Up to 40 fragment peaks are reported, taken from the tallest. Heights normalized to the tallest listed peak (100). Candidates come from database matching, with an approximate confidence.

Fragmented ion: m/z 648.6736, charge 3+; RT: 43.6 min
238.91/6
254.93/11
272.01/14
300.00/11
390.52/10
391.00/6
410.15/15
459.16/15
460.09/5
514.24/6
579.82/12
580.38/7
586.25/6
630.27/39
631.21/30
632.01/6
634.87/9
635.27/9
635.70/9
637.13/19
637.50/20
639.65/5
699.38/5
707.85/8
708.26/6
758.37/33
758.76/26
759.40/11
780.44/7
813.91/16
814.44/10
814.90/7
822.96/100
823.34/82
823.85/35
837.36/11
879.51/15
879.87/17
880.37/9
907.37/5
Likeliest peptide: WLETQQIQHPPPAVSGR (0.99)
Formula: C87H134N26O25
Calculated mass: 1943.0013 Da
Precursor error: -1.2 ppm
Intensity explained: 36%
Cleavages seen: 8 of 16
Order taken from the database: I7-Q8, P12-R17
Identified fragments: y6 (586.25), y8 +PP (780.44), y8++ (391.00), y9++ +H (459.16), y11++ +IQ (579.82), y13++ +QQ (707.85), y14++ +T (758.37), y15++ +E (822.96), y16++ +L (879.87), b2 +WL (300.00), y12-H2O++ (634.87), b14++ or y15-H2O++ (813.91)

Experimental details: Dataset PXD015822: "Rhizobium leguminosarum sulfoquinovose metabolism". Source species: Rhizobium cf. leguminosarum. Conditions of this sample: material: whole cell lysate; treatment: sulfoquinovose. Protein digestion was performed with trypsin. The mass spectrometer used was LTQ Orbitrap Elite, with CID as the fragmentation method. Expect fragment mass errors of up to 0.5 m/z.